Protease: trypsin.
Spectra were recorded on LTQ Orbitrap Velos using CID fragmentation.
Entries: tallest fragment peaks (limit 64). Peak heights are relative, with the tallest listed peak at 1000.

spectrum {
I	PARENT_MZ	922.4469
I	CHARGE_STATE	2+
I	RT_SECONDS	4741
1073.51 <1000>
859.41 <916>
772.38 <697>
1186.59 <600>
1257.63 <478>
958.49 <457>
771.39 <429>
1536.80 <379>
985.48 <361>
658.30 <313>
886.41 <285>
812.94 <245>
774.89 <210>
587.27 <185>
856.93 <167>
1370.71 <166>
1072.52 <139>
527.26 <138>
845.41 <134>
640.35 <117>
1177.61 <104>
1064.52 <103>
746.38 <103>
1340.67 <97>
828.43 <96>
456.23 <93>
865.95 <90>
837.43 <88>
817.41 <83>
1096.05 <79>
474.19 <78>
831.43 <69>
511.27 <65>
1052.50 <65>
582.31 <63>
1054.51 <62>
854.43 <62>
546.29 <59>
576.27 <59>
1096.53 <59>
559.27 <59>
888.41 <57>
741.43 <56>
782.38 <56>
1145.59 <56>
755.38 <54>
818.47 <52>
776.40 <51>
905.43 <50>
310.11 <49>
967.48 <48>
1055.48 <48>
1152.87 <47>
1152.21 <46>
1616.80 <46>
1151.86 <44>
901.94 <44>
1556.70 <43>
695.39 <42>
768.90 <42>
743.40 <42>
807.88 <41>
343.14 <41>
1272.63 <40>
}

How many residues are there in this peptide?
Number of residues: 17.

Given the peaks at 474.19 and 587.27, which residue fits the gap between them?
With a residue mass of 113.08, leucine or isoleucine (L/I) matches the gap of 113.08.

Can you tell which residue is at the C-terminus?
Arginine, R.

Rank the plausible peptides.
MPGGMLAIDVSPEQ[Deamidated]EIR
Conf.: probable, 95%

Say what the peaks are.
b4 (343.14), int(PGGML) (456.23), b5 (474.19), int(PGGMLA) (527.26), y4 (546.29), a6 (559.27), b6 (587.27), b7 (658.30), a8 (743.40), b8 (771.39), y6 (772.38), y16^2+ (856.93), y7 (859.41), b9 (886.41), y8 (958.49), b10-18 (967.48), b10 (985.48), b11-18 (1054.51), b11 (1072.52), y9 (1073.51), y10 (1186.59), y11 (1257.63), y12 (1370.71), b15 (1556.70)

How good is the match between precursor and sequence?
Referenced to the computed m/z of 922.4501, the error is -3.4 ppm.

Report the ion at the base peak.
Identity of m/z 1073.51: y9 - the last 9 residues (DVSPEQEIR), charge 1+.

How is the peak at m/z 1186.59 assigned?
The ion at m/z 1186.59 is y10, corresponding to the last 10 residues (IDVSPEQEIR), charge 1+.

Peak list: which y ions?
y4, y6, y7, y8, y9, y10, y11, y12 and y16.